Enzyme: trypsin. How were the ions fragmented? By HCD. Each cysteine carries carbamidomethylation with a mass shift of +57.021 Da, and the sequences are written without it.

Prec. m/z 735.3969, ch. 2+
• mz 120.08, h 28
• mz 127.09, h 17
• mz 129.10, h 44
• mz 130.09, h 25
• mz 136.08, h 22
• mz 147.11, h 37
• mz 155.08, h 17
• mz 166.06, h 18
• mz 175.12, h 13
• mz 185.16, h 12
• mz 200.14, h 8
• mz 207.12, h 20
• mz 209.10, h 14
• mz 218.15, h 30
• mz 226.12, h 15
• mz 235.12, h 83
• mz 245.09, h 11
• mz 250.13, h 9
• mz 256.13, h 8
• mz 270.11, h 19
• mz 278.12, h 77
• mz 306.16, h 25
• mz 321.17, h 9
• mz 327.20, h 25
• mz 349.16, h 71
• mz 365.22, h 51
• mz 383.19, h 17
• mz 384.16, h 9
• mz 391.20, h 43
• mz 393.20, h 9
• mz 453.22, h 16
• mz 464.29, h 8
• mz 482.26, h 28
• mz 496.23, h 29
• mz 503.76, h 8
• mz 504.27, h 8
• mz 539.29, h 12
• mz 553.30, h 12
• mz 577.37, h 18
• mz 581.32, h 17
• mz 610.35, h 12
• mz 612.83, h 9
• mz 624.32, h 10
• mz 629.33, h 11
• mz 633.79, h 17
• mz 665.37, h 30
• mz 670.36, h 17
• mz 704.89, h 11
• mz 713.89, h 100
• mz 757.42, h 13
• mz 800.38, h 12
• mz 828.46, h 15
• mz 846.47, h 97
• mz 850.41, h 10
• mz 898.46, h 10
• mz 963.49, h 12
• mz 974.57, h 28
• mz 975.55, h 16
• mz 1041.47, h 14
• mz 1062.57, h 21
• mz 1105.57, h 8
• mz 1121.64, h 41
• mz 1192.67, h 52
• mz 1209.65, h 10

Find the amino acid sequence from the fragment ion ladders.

The precursor has m/z 735.3969 and charge 2+, which gives a neutral mass of 1468.779 Da.

y ions read from the C-terminal end; the starting point is water plus a proton (19.018):
y1 147.11: +128.09 = K
y2 218.15: +71.04 = A
y3 365.22: +147.07 = F
y4 464.29: +99.07 = V
y5 577.37: +113.08 = L/I
y? 846.47: +269.10 = a stretch that the mass alone does not identify
y? 974.57: +128.10 = K
y? 1121.64: +147.07 = F
y? 1192.67: +71.03 = A
From the last y ion to the intact peptide (MH+): 277.12 = a gap consistent with N + Y

Series: b; read from: N-terminus; start: a proton (1.007):
b2 278.12: +277.11 = a gap consistent with N + Y
b3 349.16: +71.04 = A
b4 496.23: +147.07 = F
b5 624.32: +128.09 = K
b? 1105.57: +481.25 = a stretch that the mass alone does not identify
Going from the last b ion to the whole peptide (MH+ minus water): 346.21 = a stretch that the mass alone does not identify

Putting the steps together: (277.11 Da)AFK(269.10 Da)LVFAK. This is not a full sequence. L = Leu or Ile.

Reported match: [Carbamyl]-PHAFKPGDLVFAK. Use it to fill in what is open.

Gap 277.11 -> [Carbamyl]-PH (277.117)
Gap 269.10 -> PGD (269.101)
The whole peptide comes to 1468.783 Da, against 1468.779 measured.

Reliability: 99%
What each peak is: {"120.08": "imm. F", "127.09": "int. PG-CO", "129.10": "y1-H2O", "130.09": "y1-NH3", "147.11": "y1", "155.08": "int. PG", "200.14": "y2-H2O", "209.10": "int. HA", "218.15": "y2", "250.13": "a2", "270.11": "int. PGD", "278.12": "b2", "321.17": "a3", "349.16": "b3", "365.22": "y3", "383.19": "int. PGDL", "464.29": "y4", "482.26": "int. PGDLV", "496.23": "b4", "503.76": "b9^2", "553.30": "b10^2", "577.37": "y5", "624.32": "b5", "629.33": "int. PGDLVF", "665.37": "y12^2", "828.46": "y8-H2O", "846.47": "y8", "974.57": "y9", "1105.57": "b10", "1121.64": "y10", "1192.67": "y11"}